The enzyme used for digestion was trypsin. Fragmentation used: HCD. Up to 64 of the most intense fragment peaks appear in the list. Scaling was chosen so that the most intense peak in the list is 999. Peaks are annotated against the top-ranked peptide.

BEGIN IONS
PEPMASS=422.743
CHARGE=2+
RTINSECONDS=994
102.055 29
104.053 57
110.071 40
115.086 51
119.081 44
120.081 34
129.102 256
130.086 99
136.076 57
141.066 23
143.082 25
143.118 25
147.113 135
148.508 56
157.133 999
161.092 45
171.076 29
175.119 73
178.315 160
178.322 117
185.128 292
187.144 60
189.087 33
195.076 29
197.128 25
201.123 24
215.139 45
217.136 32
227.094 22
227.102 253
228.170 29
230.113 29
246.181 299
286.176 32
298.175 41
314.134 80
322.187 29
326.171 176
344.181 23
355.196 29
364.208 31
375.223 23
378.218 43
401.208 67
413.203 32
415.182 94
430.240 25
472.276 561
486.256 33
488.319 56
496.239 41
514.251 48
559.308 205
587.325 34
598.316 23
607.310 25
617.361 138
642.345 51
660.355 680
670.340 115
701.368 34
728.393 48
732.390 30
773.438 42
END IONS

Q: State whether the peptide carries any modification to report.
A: Nope.

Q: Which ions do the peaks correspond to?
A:
ion	m/z
y1 +K	147.113
y2 +V	246.181
y3 +E	375.223
y4 +P	472.276
y5 +S	559.308
y6 +T	660.355
y7 +L	773.438
b2 +AL	185.128
b3 +T	286.176
y1-H2O	129.102
y1-NH3	130.086
y2-H2O	228.170
y6-H2O	642.345
y7-H2O^2	378.218
b4-H2O	355.196
a2	157.133
internal TS-CO	161.092
internal TS-H2O	171.076
internal LT-CO	187.144
internal TS	189.087
internal LT-H2O	197.128
internal LT	215.139
internal PE	227.102
internal SPE	314.134
internal PEV	326.171
internal SPEV	413.203
internal TSPE	415.182
immonium E	102.055

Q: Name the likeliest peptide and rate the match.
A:
- ALTSPEVK, 99%

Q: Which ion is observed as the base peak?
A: The peak at m/z 157.133 belongs to a2, i.e. the first 2 residues (AL), charge 1+, minus CO.

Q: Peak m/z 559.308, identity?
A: The ion observed at m/z 559.308 is y5. It represents the last 5 residues (SPEVK), charge 1+.